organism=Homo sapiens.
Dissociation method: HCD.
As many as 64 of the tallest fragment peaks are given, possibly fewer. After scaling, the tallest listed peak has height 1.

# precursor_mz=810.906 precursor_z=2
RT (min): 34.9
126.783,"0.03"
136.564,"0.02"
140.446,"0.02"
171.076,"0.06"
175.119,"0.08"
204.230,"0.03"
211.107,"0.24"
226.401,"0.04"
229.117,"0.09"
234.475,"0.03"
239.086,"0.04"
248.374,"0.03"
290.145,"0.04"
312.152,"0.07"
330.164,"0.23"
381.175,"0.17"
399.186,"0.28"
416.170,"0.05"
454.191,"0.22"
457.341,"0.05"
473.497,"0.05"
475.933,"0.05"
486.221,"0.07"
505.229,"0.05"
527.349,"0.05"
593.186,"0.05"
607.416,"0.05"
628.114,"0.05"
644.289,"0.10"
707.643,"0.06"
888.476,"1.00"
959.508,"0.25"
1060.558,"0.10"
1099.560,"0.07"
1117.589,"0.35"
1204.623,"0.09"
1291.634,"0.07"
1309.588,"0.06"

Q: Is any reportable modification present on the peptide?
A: Yes, the peptide has acetylation on the N-terminus.

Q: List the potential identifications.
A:
  [+42.0106]-SVTSSGTAPSTTLVDR: firm, 99%

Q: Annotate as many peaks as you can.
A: [(175.119, "y1"), (211.107, "b2-18"), (229.117, "b2"), (290.145, "y2"), (312.152, "b3-18"), (330.164, "b3"), (399.186, "b4-18"), (486.221, "b5-18"), (644.289, "b7-18"), (888.476, "y8"), (959.508, "y9"), (1060.558, "y10"), (1099.560, "y11-18"), (1117.589, "y11"), (1204.623, "y12"), (1291.634, "y13")]

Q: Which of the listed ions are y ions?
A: y1, y2, y8, y9, y10, y11, y12 and y13.

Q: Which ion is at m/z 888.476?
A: m/z 888.476 is due to y8, that is, the last 8 residues (PSTTLVDR), charge 1+.

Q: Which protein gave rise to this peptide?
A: Cep170-like protein (CEP170P1, Q96L14), residues 51 to 66.

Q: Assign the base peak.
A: You are looking at y8 at m/z 888.476, which corresponds to the last 8 residues (PSTTLVDR), charge 1+.